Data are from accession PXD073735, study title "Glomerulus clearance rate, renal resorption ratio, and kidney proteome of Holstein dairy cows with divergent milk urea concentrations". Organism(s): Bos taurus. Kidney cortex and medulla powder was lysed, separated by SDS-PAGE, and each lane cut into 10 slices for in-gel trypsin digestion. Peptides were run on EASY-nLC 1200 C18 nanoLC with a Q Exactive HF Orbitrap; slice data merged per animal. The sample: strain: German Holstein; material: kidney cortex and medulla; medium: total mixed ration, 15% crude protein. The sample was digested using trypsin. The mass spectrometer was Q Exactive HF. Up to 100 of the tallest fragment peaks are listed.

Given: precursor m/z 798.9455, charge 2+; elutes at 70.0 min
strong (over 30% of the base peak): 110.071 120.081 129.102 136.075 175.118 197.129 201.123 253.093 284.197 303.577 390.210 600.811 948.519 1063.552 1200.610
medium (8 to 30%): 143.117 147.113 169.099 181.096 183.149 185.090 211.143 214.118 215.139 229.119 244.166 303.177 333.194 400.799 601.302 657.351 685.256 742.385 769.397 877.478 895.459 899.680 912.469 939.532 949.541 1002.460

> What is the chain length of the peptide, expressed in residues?
Residues: 15.

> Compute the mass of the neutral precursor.
1595.876 Da, found by subtracting 1.00728 from the m/z and multiplying the difference by 2.

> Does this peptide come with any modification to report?
Negative.

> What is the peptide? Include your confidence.
LGLIHDAFQLVSAGR
Est. probability: 99%

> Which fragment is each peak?
175.118 is y1+, 303.177 is y3+, 390.210 is y4+, 948.519 is y9+, 1063.552 is y10+, 1200.610 is y11+, 600.811 is y11++, 657.351 is y12++, 284.197 is b3+, 143.117 is a2+, 253.093 is int(HD), 110.071 is immonium H, 120.081 is immonium F

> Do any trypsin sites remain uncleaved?
No site was missed.

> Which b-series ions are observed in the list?
b3.

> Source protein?
Endoplasmic reticulum aminopeptidase 2 (ERAP2, A6QPT7), residues 654 to 668.